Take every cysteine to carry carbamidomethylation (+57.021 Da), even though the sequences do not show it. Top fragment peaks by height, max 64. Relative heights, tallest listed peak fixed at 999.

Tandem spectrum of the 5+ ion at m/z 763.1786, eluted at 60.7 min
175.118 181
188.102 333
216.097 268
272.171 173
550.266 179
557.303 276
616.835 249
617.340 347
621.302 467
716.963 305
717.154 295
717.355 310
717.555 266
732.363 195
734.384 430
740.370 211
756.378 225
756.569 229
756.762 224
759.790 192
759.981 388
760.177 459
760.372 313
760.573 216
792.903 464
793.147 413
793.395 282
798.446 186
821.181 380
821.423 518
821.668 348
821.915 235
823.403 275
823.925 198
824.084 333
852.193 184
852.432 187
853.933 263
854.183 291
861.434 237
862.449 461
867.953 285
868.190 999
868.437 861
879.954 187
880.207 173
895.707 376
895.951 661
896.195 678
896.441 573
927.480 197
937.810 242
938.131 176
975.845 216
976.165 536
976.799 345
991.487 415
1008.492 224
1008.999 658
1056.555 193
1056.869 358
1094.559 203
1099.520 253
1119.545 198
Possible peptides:
* NTQGMLK(gg)DTQLHLDDALRGQDDLKEQLAM(ox)VER [0.75]
* NTQGMLKDTQLHLDDALRGQDDLK(gg)EQLAM(ox)VER [0.10]
These differ only in where the modification sits.
From protein: Myosin-4 (Myh4, Q5SX39) | Organism: Mus musculus | Neutral mass: 3810.857 Da
Fragment ions (best match):
175.12: y_1
550.27: y_4
621.30: y_5
734.38: y_6
862.45: y_7
991.49: y_8
616.84: y_10^2
823.40: y_21^3
740.37: y_31^5
216.10: b_2
557.30: y_5-CH4SO
717.36: y_6-NH3
798.45: y_7-CH4SO
927.48: y_8-CH4SO
732.36: b_12-H2O^2
188.10: a_2
617.34: y_10^2+i

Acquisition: Sample organism: Mus musculus. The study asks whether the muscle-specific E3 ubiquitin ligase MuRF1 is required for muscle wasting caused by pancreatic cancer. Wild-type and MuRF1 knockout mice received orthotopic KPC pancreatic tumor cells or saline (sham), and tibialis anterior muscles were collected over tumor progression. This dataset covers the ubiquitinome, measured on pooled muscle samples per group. The sample: material: tibialis anterior muscle (pooled); extract: diGly (K-ε-GG) ubiquitin remnant peptide enrichment. Proteins were digested with trypsin. The instrument in this experiment was Orbitrap Fusion Lumos; ions were fragmented by HCD.